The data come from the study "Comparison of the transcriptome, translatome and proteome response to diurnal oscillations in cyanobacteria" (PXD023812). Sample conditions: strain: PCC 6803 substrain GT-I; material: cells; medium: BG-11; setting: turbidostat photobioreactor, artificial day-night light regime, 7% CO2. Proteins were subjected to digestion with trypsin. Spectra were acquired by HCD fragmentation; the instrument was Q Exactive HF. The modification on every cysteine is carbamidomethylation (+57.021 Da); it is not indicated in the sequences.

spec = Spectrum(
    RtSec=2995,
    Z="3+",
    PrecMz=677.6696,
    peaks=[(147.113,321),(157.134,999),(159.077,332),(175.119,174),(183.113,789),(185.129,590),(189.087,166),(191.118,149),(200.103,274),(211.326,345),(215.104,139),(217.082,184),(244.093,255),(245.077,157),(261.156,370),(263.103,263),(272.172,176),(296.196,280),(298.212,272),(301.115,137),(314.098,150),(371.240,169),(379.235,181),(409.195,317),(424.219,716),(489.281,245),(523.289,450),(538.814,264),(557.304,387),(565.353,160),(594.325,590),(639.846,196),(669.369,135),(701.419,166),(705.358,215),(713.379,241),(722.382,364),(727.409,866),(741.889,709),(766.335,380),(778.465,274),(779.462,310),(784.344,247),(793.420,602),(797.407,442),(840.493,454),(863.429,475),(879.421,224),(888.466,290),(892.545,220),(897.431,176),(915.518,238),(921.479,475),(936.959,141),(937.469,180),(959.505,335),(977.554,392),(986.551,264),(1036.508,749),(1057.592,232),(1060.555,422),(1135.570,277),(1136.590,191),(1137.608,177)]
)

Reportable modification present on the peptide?
No modification to report.

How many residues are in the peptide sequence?
It has 19 residues.

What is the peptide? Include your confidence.
SAFDQGFSDVHLGIGEVPR (99%)

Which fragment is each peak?
mz,ion
159.077,b(2)
175.119,y(1)
272.172,y(2)
301.115,int. DQG
371.240,y(3)
489.281,y(9)^2
538.814,y(10)^2
557.304,y(5)
639.846,y(12)^2
713.379,y(13)^2
727.409,y(7)
741.889,y(14)^2
797.407,y(15)-NH3^2
840.493,y(8)
863.429,y(16)^2
936.959,y(17)^2
937.469,y(17)^2 isotope
977.554,y(9)

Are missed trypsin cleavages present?
Zero.

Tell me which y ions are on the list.
y1, y2, y3, y5, y7, y8, y9, y10, y12, y13, y14, y16 and y17.